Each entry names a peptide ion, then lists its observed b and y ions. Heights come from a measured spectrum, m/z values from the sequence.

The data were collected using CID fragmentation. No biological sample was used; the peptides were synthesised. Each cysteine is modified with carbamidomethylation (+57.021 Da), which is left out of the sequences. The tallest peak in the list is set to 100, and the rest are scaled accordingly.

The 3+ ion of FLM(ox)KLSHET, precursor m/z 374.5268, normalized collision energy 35
(120.066 : 29) [y1]
(237.103 : 3) [y4(2+)]
(249.108 : 2) [y2]
(261.160 : 18) [b2]
(268.649 : 1) [b4(2+)]
(293.645 : 6) [y5(2+)]
(325.191 : 7) [b5(2+)]
(357.693 : 6) [y6(2+)]
(368.707 : 47) [b6(2+)]
(386.167 : 1) [y3]
(408.195 : 3) [b3]
(431.210 : 100) [y7(2+)]
(437.236 : 13) [b7(2+)]
(473.199 : 12) [y4]
(487.752 : 65) [y8(2+)]
(501.758 : 16) [b8(2+)]
(536.290 : 2) [b4]
(586.283 : 3) [y5]
(714.378 : 1) [y6]

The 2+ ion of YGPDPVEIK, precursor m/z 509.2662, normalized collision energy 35
(221.092 : 6) [b2]
(260.197 : 9) [y2]
(389.239 : 2) [y3]
(399.224 : 100) [y7(2+)]
(427.735 : 6) [y8(2+)]
(433.172 : 19) [b4]
(585.361 : 31) [y5]
(629.293 : 2) [b6]
(700.388 : 3) [y6]
(758.336 : 9) [b7]
(797.440 : 20) [y7]
(854.462 : 11) [y8]
(871.420 : 4) [b8]

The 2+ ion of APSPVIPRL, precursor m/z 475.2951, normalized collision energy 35
(169.097 : 14) [b2]
(256.129 : 33) [b3]
(299.208 : 2) [y5(2+)]
(347.734 : 82) [y6(2+)]
(353.182 : 5) [b4]
(385.256 : 44) [y3]
(391.250 : 100) [y7(2+)]
(409.748 : 19) [b8(2+)]
(439.777 : 54) [y8(2+)]
(452.250 : 30) [b5]
(498.340 : 35) [y4]
(565.334 : 16) [b6]
(597.408 : 19) [y5]
(694.461 : 84) [y6]
(781.493 : 51) [y7]
(818.488 : 9) [b8]

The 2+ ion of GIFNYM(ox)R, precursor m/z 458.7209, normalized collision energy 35
(171.113 : 12) [b2]
(175.119 : 7) [y1]
(318.181 : 7) [b3]
(322.154 : 9) [y2]
(373.668 : 100) [y5(2+)]
(430.210 : 1) [y6(2+)]
(432.224 : 4) [b4]
(485.218 : 14) [y3]
(595.287 : 4) [b5]
(599.261 : 26) [y4]
(742.323 : 4) [b6]
(746.329 : 64) [y5]

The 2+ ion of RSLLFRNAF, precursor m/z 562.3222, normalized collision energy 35
(166.086 : 6) [y1]
(237.123 : 2) [y2]
(244.140 : 1) [b2]
(254.137 : 1) [y4(2+)]
(351.166 : 4) [y3]
(357.224 : 2) [b3]
(387.243 : 15) [b6(2+)]
(444.264 : 12) [b7(2+)]
(470.309 : 18) [b4]
(479.783 : 100) [b8(2+)]
(484.272 : 3) [y8(2+)]
(507.267 : 2) [y4]
(617.377 : 10) [b5]
(654.336 : 3) [y5]
(767.420 : 4) [y6]
(773.478 : 2) [b6]
(880.504 : 8) [y7]
(958.558 : 6) [b8]
(967.536 : 14) [y8]

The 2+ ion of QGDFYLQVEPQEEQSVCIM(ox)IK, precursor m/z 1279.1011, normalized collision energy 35
(407.232 : 2) [y3]
(520.316 : 2) [y4]
(611.246 : 1) [b5]
(680.347 : 17) [y5]
(724.330 : 5) [b6]
(779.415 : 4) [y6]
(852.389 : 5) [b7]
(853.410 : 3) [y14(2+)]
(866.447 : 7) [y7]
(917.440 : 3) [y15(2+)]
(951.457 : 10) [b8]
(973.982 : 3) [y16(2+)]
(994.506 : 5) [y8]
(1055.513 : 2) [y17(2+)]
(1080.500 : 22) [b9]
(1123.549 : 7) [y9]
(1129.048 : 3) [y18(2+)]
(1252.591 : 5) [y10]
(1380.650 : 2) [y11]
(1434.654 : 3) [b12]
(1477.703 : 100) [y12]
(1563.696 : 2) [b13]
(1606.745 : 50) [y13]
(1691.755 : 2) [b14]
(1705.813 : 17) [y14]
(1833.872 : 11) [y15]
(1877.855 : 5) [b16]
(1946.956 : 5) [y16]

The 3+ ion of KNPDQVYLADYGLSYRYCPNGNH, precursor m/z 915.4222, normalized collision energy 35
(270.120 : 1) [y2]
(292.145 : 1) [b5(2+)]
(327.141 : 3) [y3]
(341.680 : 3) [b6(2+)]
(349.637 : 1) [y6(2+)]
(441.184 : 2) [y4]
(455.225 : 8) [b4]
(479.753 : 2) [b8(2+)]
(509.220 : 4) [y8(2+)]
(515.272 : 2) [b9(2+)]
(538.237 : 14) [y5]
(572.785 : 3) [b10(2+)]
(583.283 : 3) [b5]
(590.751 : 3) [y9(2+)]
(634.267 : 3) [y10(2+)]
(654.317 : 3) [b11(2+)]
(682.352 : 11) [b6]
(690.809 : 5) [y11(2+)]
(698.267 : 5) [y6]
(719.320 : 6) [y12(2+)]
(739.370 : 16) [b13(2+)]
(782.886 : 7) [b14(2+)]
(800.852 : 27) [y13(2+)]
(845.415 : 10) [b7]
(858.365 : 13) [y14(2+)]
(861.331 : 13) [y7]
(864.417 : 8) [b15(2+)]
(893.884 : 25) [y15(2+)]
(942.468 : 6) [b16(2+)]
(950.426 : 12) [y16(2+)]
(958.499 : 6) [b8]
(1017.432 : 19) [y8]
(1024.000 : 10) [b17(2+)]
(1029.536 : 2) [b9]
(1031.957 : 20) [y17(2+)]
(1081.492 : 13) [y18(2+)]
(1104.015 : 12) [b18(2+)]
(1144.563 : 15) [b10]
(1145.521 : 27) [y19(2+)]
(1152.541 : 3) [b19(2+)]
(1180.495 : 5) [y9]
(1203.034 : 4) [y20(2+)]
(1209.563 : 10) [b20(2+)]
(1238.073 : 9) [b21(2+)]
(1251.561 : 100) [y21(2+)]
(1267.527 : 6) [y10]
(1295.095 : 31) [b22(2+)]
(1307.627 : 5) [b11]
(1308.582 : 35) [y22(2+)]
(1364.648 : 2) [b12]
(1380.611 : 2) [y11]
(1437.633 : 3) [y12]
(1477.732 : 5) [b13]
(1600.696 : 5) [y13]
(1786.760 : 2) [y15]

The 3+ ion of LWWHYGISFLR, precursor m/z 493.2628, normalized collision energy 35
(261.655 : 5) [y4(2+)]
(288.203 : 5) [y2]
(300.171 : 25) [b2]
(393.690 : 2) [b5(2+)]
(422.200 : 3) [b6(2+)]
(428.240 : 4) [y7(2+)]
(435.271 : 7) [y3]
(478.742 : 11) [b7(2+)]
(522.303 : 28) [y4]
(589.809 : 100) [y9(2+)]
(623.309 : 2) [b4]
(635.388 : 2) [y5]
(682.849 : 37) [y10(2+)]
(692.409 : 5) [y6]
(843.394 : 4) [b6]
(855.472 : 6) [y7]
(956.478 : 3) [b7]

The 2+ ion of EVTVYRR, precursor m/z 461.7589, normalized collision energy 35
(175.119 : 24) [y1]
(229.118 : 9) [b2]
(297.180 : 7) [y4(2+)]
(330.166 : 4) [b3]
(331.220 : 4) [y2]
(347.703 : 29) [y5(2+)]
(397.238 : 100) [y6(2+)]
(429.234 : 4) [b4]
(494.283 : 13) [y3]
(592.298 : 4) [b5]
(593.352 : 9) [y4]
(694.399 : 13) [y5]
(748.399 : 24) [b6]

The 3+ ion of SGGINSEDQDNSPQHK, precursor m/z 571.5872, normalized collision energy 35
(202.082 : 6) [b3]
(298.661 : 2) [y5(2+)]
(315.166 : 11) [b4]
(355.683 : 6) [y6(2+)]
(412.230 : 3) [y3]
(413.196 : 5) [y7(2+)]
(429.209 : 3) [b5]
(477.225 : 9) [y8(2+)]
(509.283 : 3) [y4]
(516.241 : 1) [b6]
(534.739 : 10) [y9(2+)]
(596.315 : 2) [y5]
(599.260 : 13) [y10(2+)]
(642.776 : 38) [y11(2+)]
(645.284 : 1) [b7]
(699.798 : 100) [y12(2+)]
(710.358 : 4) [y6]
(756.340 : 16) [y13(2+)]
(760.311 : 3) [b8]
(783.824 : 3) [b15(2+)]
(784.850 : 47) [y14(2+)]
(813.361 : 12) [y15(2+)]
(825.385 : 3) [y7]
(953.444 : 2) [y8]
(1003.396 : 2) [b10]

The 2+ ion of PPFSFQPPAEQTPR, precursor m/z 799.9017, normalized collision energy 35
(272.172 : 1) [y2]
(342.181 : 4) [b3]
(429.213 : 4) [b4]
(448.235 : 2) [y8(2+)]
(501.278 : 7) [y4]
(576.282 : 4) [b5]
(630.321 : 1) [y5]
(704.340 : 29) [b6]
(751.375 : 7) [y13(2+)]
(895.463 : 100) [y8]
(969.483 : 1) [b9]
(1023.522 : 13) [y9]
(1098.526 : 6) [b10]
(1170.590 : 7) [y10]
(1257.622 : 6) [y11]
(1327.632 : 2) [b12]
(1404.691 : 3) [y12]

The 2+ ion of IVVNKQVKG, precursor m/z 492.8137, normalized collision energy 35
(204.134 : 10) [y2]
(213.160 : 30) [b2]
(303.203 : 5) [y3]
(312.228 : 5) [b3]
(337.203 : 2) [y6(2+)]
(341.716 : 12) [b6(2+)]
(386.737 : 67) [y7(2+)]
(426.271 : 8) [b4]
(431.261 : 12) [y4]
(436.272 : 83) [y8(2+)]
(455.298 : 10) [b8(2+)]
(554.366 : 5) [b5]
(559.356 : 12) [y5]
(673.399 : 38) [y6]
(682.425 : 12) [b6]
(772.468 : 100) [y7]
(781.493 : 35) [b7]
(871.536 : 5) [y8]